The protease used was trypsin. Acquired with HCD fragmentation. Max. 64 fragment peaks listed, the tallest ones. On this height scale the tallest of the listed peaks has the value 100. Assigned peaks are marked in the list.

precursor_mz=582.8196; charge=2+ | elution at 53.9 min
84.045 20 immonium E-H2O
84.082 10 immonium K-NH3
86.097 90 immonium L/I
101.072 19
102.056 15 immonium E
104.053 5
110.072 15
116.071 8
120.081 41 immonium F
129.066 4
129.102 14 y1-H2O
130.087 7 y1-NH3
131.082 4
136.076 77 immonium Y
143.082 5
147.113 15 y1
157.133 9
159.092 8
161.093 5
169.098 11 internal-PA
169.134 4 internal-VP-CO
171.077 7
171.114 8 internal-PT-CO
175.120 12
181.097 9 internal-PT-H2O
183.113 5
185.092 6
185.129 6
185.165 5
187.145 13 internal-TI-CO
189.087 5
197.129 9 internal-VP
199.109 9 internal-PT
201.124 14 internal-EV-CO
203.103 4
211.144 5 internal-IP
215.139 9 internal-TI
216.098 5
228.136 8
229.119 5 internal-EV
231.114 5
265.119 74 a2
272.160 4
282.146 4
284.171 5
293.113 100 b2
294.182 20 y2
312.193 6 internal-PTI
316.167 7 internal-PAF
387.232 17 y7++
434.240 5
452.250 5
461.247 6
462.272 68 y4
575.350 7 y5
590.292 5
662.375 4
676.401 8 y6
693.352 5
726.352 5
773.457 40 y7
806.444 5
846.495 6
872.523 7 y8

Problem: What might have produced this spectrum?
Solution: YEVPTIPAFK (secure, 99%)